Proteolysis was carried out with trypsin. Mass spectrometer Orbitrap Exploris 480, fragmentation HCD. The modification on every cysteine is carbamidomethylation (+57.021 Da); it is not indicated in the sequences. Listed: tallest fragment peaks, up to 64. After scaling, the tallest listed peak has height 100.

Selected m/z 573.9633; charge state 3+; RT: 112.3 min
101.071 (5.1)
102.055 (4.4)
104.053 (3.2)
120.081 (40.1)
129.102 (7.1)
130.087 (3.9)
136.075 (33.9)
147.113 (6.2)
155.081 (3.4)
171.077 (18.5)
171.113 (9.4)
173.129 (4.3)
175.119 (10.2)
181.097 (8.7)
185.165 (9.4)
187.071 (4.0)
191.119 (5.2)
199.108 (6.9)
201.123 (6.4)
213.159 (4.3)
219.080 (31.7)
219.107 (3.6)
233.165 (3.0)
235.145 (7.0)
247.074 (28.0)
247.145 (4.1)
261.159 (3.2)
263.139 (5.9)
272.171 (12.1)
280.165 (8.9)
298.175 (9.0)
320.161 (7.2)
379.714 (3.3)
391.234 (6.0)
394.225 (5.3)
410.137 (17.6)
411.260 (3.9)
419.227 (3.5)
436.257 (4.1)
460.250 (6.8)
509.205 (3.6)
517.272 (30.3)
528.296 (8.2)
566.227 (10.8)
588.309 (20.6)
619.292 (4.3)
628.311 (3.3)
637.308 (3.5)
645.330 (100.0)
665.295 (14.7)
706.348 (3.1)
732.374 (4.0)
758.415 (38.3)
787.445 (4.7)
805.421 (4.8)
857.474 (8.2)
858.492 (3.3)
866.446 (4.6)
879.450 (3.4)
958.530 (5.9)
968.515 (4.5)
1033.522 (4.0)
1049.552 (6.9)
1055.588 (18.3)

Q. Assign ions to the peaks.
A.
175.119: y1 +R
460.250: y4 +GVE
517.272: y5 +G
588.309: y6 +A
645.330: y7 +G
758.415: y8 +I
379.714: y8^2
958.530: y10 +TV
1055.588: y11 +P
528.296: y11^2
247.074: b2 +DM
410.137: b3 +Y
509.205: b4 +V
566.227: b5 +G
665.295: b6 +V
219.080: a2
171.113: int. IG
173.129: int. TV-CO
181.097: int. PT-H2O
185.165: int. VI-CO
199.108: int. PT
201.123: int. TV
213.159: int. VI
235.145: int. YV-CO
263.139: int. YV
280.165: int. VPT-H2O
298.175: int. VPT
320.161: int. YVG
411.260: int. PTVI
419.227: int. YVGV
102.055: imm. E
104.053: imm. M
136.075: imm. Y

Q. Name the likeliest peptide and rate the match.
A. DMYVGVPTVIGAGGVER
Reliability: 0.99
Other candidates: none